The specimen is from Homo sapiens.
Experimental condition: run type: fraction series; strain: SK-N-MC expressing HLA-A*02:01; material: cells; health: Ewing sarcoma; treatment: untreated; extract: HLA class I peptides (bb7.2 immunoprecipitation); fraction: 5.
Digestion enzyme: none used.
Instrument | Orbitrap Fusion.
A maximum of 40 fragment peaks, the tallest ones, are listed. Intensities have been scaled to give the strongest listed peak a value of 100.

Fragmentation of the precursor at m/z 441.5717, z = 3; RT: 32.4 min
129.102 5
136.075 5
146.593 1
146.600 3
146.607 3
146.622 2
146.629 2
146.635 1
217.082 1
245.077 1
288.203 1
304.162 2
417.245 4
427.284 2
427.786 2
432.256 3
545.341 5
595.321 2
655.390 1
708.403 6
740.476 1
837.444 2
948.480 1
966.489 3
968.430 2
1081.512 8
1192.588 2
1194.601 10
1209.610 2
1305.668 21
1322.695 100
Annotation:
ion	m/z
y2	288.20
y3	417.25
y4	545.34
y5	708.40
y6	837.44
y7	966.49
y8	1081.51
y9	1194.60
y7-18	948.48
parent	1322.70
imm. Y	136.08
Proposed peptide: KLDEEYKERI
Posterior probability: 99%
Other possibilities: n/a
Modified residues: none | Theoretical neutral mass: 1321.6878 Da | Precursor mass error: +4.1 ppm | Cleavages seen: 8 of 9 | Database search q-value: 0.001 | Organism: Homo sapiens | Neutral mass: 1321.693 Da | Order not fixed by the main ion series: R9-I10